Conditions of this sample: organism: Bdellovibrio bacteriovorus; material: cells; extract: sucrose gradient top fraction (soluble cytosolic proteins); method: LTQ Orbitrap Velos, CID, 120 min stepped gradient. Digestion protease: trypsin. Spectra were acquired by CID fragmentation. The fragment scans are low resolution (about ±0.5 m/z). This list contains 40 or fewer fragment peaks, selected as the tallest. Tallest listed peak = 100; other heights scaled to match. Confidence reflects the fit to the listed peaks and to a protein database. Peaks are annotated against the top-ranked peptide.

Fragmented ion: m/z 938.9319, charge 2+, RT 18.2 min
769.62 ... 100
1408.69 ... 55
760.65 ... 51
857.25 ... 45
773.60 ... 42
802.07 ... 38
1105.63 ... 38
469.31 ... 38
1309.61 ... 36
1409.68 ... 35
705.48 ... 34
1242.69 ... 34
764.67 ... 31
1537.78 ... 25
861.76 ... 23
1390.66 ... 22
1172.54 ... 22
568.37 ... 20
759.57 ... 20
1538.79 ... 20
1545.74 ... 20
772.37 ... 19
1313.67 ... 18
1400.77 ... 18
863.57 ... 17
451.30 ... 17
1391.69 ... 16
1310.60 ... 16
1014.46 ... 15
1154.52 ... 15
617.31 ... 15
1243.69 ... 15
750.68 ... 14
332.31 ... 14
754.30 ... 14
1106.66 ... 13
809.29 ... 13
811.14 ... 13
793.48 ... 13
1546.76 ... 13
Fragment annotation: y4 332.31; y5 469.31; y6 568.37; y7 705.48; y9 863.57; y11 1105.63; y12 1242.69; y13 1313.67; y14 1400.77; y15 1537.78; y15^2 769.62; b7 772.37; b9 1014.46; b11 1172.54; b12 1309.61; b13 1408.69; b14 1545.74; b14^2 773.60; b15^2 802.07; y5-H2O 451.30; b6-H2O 617.31; b7-H2O 754.30; b11-H2O 1154.52; b13-H2O 1390.66; y11 M+1 1106.66; y12 M+1 1243.69; b12 M+1 1310.60; b13 M+1 1409.68; y15 M+1 1538.79; b14 M+1 1546.76
Peptide: HSDHSAHNQSAHVHGAGK
Reliability: secure, 99%
Monoisotopic mass: 1875.8473 Da | Explained intensity: 77% | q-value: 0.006 | From protein: DUF2796 domain-containing protein (Bd1110, Q6MNX0) | Position in protein: 14-31 | Organism: Bdellovibrio bacteriovorus | Neutral mass: 1875.849 Da | Peptide ends: one end was not made by the enzyme | Stretches of unproven order: H1-D3, N8-Q9, S10-A11, A16-K18